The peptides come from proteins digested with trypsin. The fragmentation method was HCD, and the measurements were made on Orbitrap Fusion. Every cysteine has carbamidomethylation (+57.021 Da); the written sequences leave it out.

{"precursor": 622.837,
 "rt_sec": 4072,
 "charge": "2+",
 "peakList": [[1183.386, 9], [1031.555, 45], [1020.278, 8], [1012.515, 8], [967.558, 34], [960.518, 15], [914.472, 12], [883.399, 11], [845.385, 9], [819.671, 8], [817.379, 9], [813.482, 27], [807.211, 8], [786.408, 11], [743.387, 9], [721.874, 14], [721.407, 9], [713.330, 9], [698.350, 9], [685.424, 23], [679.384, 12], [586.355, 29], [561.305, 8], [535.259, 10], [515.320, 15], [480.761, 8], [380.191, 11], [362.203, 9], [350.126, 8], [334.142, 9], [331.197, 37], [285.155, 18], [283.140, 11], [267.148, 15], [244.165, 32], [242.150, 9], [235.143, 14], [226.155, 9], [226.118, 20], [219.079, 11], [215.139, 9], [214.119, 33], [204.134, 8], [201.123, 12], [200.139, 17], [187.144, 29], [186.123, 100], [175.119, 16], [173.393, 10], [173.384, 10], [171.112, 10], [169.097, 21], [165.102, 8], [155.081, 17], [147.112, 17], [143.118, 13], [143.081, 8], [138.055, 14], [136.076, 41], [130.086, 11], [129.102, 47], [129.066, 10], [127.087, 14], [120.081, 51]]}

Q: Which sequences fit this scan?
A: NVAM[Oxidation]QVAAISPK (confident)

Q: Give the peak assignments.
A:
- y1+, 147.112
- y2+, 244.165
- y3+, 331.197
- y5+, 515.320
- y6+, 586.355
- y7+, 685.424
- y8+, 813.482
- y9+, 960.518
- y9++, 480.761
- y10+, 1031.555
- b2+, 214.119
- b3+, 285.155
- b9+, 914.472
- y1-H2O+, 129.102
- y1-NH3+, 130.086
- y2-H2O+, 226.155
- y10-CH4SO+, 967.558
- b3-H2O+, 267.148
- b7-NH3+, 713.330
- a2+, 186.123
- int. AA, 143.081
- int. VA-CO, 143.118
- int. VA, 171.112
- int. IS, 201.123
- int. AM[Oxidation], 219.079
- int. VAA, 242.150

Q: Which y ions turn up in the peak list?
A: y1, y2, y3, y5, y6, y7, y8, y9 and y10.

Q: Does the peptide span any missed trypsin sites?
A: No site was missed.

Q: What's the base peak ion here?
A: Peak m/z 186.123 -> a2+: the first 2 residues (NV), charge 1+, minus CO.

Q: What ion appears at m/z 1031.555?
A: Identity of m/z 1031.555: y10+ - the last 10 residues (AMQVAAISPK), charge 1+.